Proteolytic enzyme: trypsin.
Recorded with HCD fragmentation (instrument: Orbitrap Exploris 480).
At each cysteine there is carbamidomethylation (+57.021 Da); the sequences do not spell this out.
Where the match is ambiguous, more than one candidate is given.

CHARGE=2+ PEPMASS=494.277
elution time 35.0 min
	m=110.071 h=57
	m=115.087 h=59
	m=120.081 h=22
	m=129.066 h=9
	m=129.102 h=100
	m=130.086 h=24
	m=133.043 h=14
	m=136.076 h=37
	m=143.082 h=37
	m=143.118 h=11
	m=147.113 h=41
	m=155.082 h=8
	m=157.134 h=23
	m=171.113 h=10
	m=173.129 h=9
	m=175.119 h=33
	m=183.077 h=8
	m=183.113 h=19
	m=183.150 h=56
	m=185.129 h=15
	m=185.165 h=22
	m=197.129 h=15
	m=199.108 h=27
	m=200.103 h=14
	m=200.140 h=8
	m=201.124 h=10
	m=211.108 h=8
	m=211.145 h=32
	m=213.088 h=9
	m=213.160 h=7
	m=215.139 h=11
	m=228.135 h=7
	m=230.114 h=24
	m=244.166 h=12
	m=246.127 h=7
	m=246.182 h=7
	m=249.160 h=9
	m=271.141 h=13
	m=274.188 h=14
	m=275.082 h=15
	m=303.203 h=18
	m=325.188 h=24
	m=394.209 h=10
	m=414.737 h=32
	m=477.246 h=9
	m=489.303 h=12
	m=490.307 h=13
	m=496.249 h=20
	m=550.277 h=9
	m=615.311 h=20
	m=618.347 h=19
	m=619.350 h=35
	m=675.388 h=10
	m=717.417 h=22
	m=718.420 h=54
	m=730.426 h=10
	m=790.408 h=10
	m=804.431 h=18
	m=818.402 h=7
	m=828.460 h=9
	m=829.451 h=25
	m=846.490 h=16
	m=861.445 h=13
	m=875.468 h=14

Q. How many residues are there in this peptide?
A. A total of 10 residues.

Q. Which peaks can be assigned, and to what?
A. 115.09 is a2, 129.10 is y1-H2O, 130.09 is y1-NH3, 143.08 is b2, 147.11 is y1, 246.18 is y2, 271.14 is b3, 303.20 is y3, 489.30 is y5, 618.35 is y6, 717.42 is y7

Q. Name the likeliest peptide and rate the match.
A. {"AAQVESVGVK": 0.99}

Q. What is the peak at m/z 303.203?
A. Ion: y3. m/z: 303.203. Corresponds to the last 3 residues (GVK), charge 1+.

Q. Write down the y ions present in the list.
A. y1, y2, y3, y5, y6 and y7.